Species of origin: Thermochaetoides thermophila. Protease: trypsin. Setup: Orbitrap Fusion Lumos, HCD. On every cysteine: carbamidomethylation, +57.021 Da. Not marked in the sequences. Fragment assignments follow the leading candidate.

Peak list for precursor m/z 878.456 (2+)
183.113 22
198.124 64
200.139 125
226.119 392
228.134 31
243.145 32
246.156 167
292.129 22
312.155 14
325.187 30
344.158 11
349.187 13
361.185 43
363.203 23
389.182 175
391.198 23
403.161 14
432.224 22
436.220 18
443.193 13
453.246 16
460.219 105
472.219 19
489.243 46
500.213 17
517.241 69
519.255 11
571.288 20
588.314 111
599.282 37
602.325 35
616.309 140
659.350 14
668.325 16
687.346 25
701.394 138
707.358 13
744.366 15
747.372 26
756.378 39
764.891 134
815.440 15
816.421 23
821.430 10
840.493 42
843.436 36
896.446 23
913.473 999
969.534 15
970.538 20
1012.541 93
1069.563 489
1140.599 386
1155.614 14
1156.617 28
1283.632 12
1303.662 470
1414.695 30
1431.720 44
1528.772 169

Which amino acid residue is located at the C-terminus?
Residue: arginine (R).

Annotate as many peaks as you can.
{"246.156": "y2 +AR", "361.185": "y3 +D", "489.243": "y4 +Q", "602.325": "y5 +I", "701.394": "y6 +V", "816.421": "y7 +D", "913.473": "y8 +P", "1012.541": "y9 +V", "1069.563": "y10 +G", "1140.599": "y11 +A", "1303.662": "y12 +Y", "1431.720": "y13 +Q", "1528.772": "y14 +P", "764.891": "y14++", "821.430": "y15++ +L", "228.134": "b2 +NL", "325.187": "b3 +P", "453.246": "b4 +Q", "616.309": "b5 +Y", "687.346": "b6 +A", "744.366": "b7 +G", "843.436": "b8 +V", "344.158": "y3-NH3", "472.219": "y4-NH3", "896.446": "y8-NH3", "1414.695": "y13-NH3", "707.358": "y13-H2O++", "756.378": "y14-NH3++", "436.220": "b4-NH3", "599.282": "b5-NH3", "200.139": "a2", "588.314": "a5", "659.350": "a6", "815.440": "a8", "198.124": "internal PQ-CO", "226.119": "internal PQ", "292.129": "internal QY", "312.155": "internal VPD", "389.182": "internal PQY", "391.198": "internal YAGV", "460.219": "internal PQYA", "517.241": "internal PQYAG", "668.325": "internal PDVIQD"}

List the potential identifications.
NLPQYAGVPDVIQDAR
Chance of being right: 0.99

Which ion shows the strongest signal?
The annotation at m/z 913.473 is y8, which stands for the last 8 residues (PDVIQDAR), charge 1+.